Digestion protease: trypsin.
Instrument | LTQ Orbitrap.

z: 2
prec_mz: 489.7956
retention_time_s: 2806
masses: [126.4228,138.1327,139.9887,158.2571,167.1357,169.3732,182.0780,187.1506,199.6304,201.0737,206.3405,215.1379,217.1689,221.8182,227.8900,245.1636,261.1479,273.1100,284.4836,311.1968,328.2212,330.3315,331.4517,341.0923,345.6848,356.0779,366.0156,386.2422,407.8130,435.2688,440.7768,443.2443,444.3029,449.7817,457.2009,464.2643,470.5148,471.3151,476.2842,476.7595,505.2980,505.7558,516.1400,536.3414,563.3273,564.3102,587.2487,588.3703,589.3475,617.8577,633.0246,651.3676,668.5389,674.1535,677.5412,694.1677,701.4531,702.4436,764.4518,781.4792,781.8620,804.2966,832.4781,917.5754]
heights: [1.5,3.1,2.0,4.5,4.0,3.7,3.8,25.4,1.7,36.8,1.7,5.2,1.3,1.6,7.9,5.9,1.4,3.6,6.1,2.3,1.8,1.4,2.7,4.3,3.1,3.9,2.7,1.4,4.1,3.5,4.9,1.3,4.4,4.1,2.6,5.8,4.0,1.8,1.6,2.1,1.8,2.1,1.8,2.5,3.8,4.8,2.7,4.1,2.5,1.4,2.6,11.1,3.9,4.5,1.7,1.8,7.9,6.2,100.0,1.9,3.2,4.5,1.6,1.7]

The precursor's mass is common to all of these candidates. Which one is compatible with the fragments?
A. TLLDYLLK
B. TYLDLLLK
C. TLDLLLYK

(A)

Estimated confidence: 85%
Ion assignments: 215.1379 (b2), 328.2212 (b3), 443.2443 (b4), 536.3414 (y4), 651.3676 (y5), 764.4518 (y6), 832.4781 (b7)